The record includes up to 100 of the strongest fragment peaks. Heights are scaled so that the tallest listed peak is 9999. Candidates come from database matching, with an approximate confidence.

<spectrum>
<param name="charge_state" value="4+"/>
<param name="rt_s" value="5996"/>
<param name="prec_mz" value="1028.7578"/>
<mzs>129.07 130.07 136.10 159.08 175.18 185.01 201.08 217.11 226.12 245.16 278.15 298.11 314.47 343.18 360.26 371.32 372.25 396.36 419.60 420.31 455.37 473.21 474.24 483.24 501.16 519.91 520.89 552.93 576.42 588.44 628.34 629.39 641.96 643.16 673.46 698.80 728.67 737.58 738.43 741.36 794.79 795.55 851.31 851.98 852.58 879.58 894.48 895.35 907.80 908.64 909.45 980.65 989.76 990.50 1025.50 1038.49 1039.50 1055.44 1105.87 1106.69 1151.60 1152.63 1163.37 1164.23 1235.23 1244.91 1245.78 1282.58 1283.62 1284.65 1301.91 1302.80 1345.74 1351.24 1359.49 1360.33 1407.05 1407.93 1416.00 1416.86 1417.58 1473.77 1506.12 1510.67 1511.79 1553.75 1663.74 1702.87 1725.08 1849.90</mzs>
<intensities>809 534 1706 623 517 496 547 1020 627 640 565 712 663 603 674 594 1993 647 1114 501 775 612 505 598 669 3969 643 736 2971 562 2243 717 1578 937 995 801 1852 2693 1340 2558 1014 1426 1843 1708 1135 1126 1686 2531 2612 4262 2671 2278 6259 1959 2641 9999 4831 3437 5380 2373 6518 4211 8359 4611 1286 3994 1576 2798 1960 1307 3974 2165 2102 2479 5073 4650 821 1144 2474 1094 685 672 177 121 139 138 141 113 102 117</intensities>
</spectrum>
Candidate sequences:
  LPGQTEDPAELMLDNYDTMYLLDQPVIEHRLEPQK: near certain
Mods: none; Molecular formula: C181H283N45O60S2; Calculated mass: 4110.9918 Da; Intensity explained: 59%; Bond coverage: 17 of 34; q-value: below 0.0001; Organism: Mus musculus; Observed mass: 4111.002 Da; Residues whose order the peaks leave open: L1-Q4, T5-D7, P8-A9, Y20-D23, P25-L31, P33-K35
Peak assignments:
* 129.07 = y1-H2O
* 136.10 = imm(Y)
* 371.32 = b7++
* 372.25 = y3
* 396.36 = b4
* 455.37 = b9++
* 483.24 = y4-H2O
* 501.16 = y4
* 519.91 = b10++
* 576.42 = b11++
* 641.96 = b12++
* 673.46 = y11++
* 737.58 = y12++ or y18+++
* 741.36 = b7
* 894.48 = b16++
* 989.76 = y16++
* 1025.50 = y25+++
* 1038.49 = b10
* 1039.50 = b10 M+1
* 1055.44 = y17++
* 1105.87 = y18++
* 1151.60 = b11
* 1152.63 = b11 M+1
* 1163.37 = y19++
* 1244.91 = y20++
* 1282.58 = b12
* 1283.62 = b12 M+1
* 1301.91 = y21++
* 1345.74 = y11
* 1359.49 = y22++
* 1416.00 = y23++
* 1473.77 = y12
* 1510.67 = b14
* 1511.79 = b14 M+1

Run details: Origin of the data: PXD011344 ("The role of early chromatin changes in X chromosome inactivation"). Sample from Mus musculus. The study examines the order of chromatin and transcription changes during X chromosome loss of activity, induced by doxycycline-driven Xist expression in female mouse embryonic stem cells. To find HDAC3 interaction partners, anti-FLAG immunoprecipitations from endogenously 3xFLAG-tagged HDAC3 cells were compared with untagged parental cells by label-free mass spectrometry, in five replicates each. The sample: strain: TX1072 female embryonic stem cell line or derived clone; material: embryonic stem cell nuclear extract; extract: anti-FLAG immunoprecipitation, on-bead digest. The protein sample was treated with trypsin for digestion. The measurements used Orbitrap Fusion as the mass spectrometer and HCD for fragmentation. Fragments were measured at unit resolution, so match them within 0.5 m/z.